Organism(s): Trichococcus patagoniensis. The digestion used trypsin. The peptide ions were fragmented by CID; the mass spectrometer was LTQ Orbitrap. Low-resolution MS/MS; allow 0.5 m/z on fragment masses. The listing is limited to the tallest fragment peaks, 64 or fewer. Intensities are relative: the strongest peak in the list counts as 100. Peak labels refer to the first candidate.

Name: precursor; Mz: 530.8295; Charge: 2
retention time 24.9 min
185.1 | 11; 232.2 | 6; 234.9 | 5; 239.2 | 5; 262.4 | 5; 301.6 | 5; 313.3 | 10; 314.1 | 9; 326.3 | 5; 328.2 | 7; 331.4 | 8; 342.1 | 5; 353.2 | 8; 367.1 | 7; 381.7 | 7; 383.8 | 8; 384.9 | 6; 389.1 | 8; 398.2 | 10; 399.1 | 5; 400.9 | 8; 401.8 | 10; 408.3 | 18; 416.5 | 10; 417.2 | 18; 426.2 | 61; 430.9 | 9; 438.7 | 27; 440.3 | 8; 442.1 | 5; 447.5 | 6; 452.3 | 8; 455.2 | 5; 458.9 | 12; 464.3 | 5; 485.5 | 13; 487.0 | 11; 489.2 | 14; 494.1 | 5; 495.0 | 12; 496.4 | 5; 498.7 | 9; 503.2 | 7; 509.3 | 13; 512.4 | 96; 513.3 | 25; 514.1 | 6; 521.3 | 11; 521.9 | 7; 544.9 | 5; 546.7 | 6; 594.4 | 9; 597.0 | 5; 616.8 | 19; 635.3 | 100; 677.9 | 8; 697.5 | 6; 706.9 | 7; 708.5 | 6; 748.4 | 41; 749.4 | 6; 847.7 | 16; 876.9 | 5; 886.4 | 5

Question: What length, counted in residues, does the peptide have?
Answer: 9 amino acid residues.

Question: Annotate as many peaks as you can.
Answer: y5 635.3, b4 426.2, y6 748.4, y7²⁺ 438.7, b2 185.1, a4 398.2, b3 313.3, y6+i 749.4, b8 886.4

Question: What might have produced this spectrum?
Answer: IAKLPYSIR
Probability correct: 98%

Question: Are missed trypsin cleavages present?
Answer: Yes, 1; the enzyme did not cut after K3.

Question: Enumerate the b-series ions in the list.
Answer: b2, b3, b4 and b8.

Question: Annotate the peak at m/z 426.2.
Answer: The signal at m/z 426.2 corresponds to b4, namely the first 4 residues (IAKL), charge 1+.

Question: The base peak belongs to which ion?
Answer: The peak at m/z 635.3 belongs to y5, i.e. the last 5 residues (PYSIR), charge 1+.